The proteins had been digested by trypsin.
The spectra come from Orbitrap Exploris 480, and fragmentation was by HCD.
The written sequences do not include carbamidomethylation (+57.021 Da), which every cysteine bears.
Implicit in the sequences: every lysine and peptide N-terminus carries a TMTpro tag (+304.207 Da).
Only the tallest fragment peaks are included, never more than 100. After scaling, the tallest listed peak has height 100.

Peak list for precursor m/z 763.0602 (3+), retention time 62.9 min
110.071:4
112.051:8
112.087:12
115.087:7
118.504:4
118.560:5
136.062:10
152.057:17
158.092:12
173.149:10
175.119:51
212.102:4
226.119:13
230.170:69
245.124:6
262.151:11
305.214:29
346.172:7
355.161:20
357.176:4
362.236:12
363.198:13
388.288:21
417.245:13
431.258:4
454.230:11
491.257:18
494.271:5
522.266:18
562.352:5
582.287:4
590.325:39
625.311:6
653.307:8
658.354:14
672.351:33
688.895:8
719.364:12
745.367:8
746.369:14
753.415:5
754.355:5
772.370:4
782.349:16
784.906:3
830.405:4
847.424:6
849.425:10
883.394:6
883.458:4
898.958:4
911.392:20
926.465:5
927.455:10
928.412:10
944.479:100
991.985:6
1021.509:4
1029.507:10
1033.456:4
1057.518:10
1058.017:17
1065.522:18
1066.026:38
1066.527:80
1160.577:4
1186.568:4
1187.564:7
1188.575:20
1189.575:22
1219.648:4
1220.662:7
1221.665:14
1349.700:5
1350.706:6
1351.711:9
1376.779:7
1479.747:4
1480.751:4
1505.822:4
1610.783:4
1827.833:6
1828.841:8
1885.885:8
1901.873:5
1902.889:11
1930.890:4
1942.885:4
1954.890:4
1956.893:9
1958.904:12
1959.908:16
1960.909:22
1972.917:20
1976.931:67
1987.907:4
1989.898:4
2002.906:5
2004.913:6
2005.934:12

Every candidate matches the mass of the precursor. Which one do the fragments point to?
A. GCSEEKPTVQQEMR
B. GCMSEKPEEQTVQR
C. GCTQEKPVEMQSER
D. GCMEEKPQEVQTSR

Answer: D
For the b and y ions, the match counts are 4 for A, 5 for B, 4 for C and 22 for D.

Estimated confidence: 0.99
Peaks accounted for:
| m/z | ion |
|---|---|
| 112.087 | immonium R-17 |
| 158.092 | y1-17 |
| 175.119 | y1 |
| 245.124 | y2-17 |
| 262.151 | y2 |
| 305.214 | intact tag |
| 346.172 | y3-17 |
| 355.161 | internal-PQE |
| 357.176 | internal-QEV |
| 362.236 | b1 |
| 363.198 | y3 |
| 454.230 | internal-PQEV |
| 491.257 | y4 |
| 494.271 | a2 |
| 522.266 | b2 |
| 582.287 | internal-PQEVQ |
| 590.325 | y5 |
| 625.311 | a3 |
| 653.307 | b3 |
| 672.351 | b6^2+ |
| 688.895 | y9^2+ |
| 719.364 | y6 |
| 753.415 | y10^2+ |
| 754.355 | a4 |
| 782.349 | b4 |
| 784.906 | b8^2+ |
| 830.405 | y7-17 |
| 847.424 | y7 |
| 849.425 | b9^2+ |
| 883.394 | a5 |
| 883.458 | y12^2+ |
| 898.958 | b10^2+ |
| 911.392 | b5 |
| 926.465 | y8-18 |
| 927.455 | y8-17 |
| 944.479 | y8 |
| 1376.779 | y9 |
| 1505.822 | y10 |